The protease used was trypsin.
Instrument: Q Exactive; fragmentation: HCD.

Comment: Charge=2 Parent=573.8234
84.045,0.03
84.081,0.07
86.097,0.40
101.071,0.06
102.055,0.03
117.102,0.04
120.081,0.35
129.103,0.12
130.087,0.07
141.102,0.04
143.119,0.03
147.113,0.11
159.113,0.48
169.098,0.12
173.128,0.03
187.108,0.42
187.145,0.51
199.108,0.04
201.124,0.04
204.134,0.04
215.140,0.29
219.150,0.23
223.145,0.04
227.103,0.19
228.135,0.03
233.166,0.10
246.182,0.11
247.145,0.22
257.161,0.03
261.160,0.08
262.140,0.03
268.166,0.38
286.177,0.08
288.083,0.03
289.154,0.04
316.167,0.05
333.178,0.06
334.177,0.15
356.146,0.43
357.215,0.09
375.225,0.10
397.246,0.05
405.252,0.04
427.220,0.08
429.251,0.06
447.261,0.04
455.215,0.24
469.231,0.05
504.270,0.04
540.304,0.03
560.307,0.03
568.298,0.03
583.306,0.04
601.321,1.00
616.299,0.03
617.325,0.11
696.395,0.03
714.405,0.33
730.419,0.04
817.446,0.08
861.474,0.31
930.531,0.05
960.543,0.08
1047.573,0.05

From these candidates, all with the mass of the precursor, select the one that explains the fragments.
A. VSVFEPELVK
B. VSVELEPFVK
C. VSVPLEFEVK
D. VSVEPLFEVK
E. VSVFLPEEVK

E (VSVFLPEEVK). Count the b and y ions that match: 8 for A, 7 for B, 8 for C, 8 for D and 11 for E.

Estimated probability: 0.99
Peak identities:
E-H2O immonium 84.045
K-NH3 immonium 84.081
L/I immonium 86.097
E immonium 102.055
F immonium 120.081
y1-H2O 129.103
y1-NH3 130.087
y1 147.113
a2 159.113
b2-H2O 169.098
b2 187.108
int(PE-CO) 199.108
int(VF-CO) 219.150
int(PE) 227.103
int(FL-CO) 233.166
y2 246.182
int(VF) 247.145
int(FL) 261.160
b3-H2O 268.166
b3 286.177
int(SVF-H2O) 316.167
int(SVF) 334.177
int(PEE) 356.146
y3-H2O 357.215
y3 375.225
int(SVFL) 447.261
int(PEEV) 455.215
int(LPEE) 469.231
y4 504.270
y5-H2O 583.306
y5 601.321
y6-H2O 696.395
y6 714.405
y7 861.474
y8 960.543
y9 1047.573